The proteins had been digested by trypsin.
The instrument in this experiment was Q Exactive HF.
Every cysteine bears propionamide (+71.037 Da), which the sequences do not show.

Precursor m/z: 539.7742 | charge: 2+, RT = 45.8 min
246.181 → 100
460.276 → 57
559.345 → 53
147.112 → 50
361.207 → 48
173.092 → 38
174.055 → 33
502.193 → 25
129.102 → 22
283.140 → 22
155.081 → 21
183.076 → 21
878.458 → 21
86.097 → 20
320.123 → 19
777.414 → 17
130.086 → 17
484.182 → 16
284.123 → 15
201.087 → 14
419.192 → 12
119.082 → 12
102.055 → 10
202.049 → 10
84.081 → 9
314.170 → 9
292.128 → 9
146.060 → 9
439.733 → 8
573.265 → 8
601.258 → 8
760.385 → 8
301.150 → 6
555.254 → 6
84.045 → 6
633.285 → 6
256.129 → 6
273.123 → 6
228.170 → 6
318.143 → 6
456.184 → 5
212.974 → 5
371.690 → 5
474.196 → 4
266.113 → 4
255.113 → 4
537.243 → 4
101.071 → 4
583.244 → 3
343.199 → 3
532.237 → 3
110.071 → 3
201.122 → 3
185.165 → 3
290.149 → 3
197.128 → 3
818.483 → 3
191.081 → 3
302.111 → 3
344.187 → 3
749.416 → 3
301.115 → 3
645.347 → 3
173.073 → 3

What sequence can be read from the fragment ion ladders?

Precursor m/z 539.7742 at 2+ works out to 1077.534 Da neutral mass.

Reading the y ions from the C-terminus, with water plus a proton (19.018) as the start:
y1 147.112: +128.094 = K
y2 246.181: +99.069 = V
y3 361.207: +115.026 = D
y4 460.276: +99.069 = V
y5 559.345: +99.069 = V
y? 777.414: +218.069 = maybe A + M(+15.99), or M + S; order not shown
y? 878.458: +101.044 = T
Intact peptide (MH+) less the final y ion: 200.08 = maybe A + E; order not shown

From these steps alone: [200.08 Da]T[218.069 Da]VVDVK.

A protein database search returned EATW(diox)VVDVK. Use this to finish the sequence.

200.08 Da is EA, whose residues add up to 200.080.
218.069 Da is W(diox), whose residues add up to 218.069.
The whole peptide comes to 1077.534 Da, against 1077.534 measured.

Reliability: 0.90
Fragment ions: y1 147.112; y2 246.181; y3 361.207; y4 460.276; y5 559.345; y6 777.414; y7 878.458; y7++ 439.733; b2 201.087; y1-H2O 129.102; y1-NH3 130.086; y2-H2O 228.170; y3-H2O 343.199; y6-NH3 760.385; b2-H2O 183.076; b3-H2O 284.123; b4-H2O 502.193; b5-H2O 601.258; a1 102.055; a2 173.092; int. W(diox)V-CO 290.149; int. TW(diox)-CO 292.128; int. TW(diox)-H2O 302.111; int. VVD 314.170; int. W(diox)V 318.143; int. TW(diox) 320.123; int. TW(diox)V 419.192; int. W(diox)VVD 532.237; imm. E-H2O 84.045; imm. K-NH3 84.081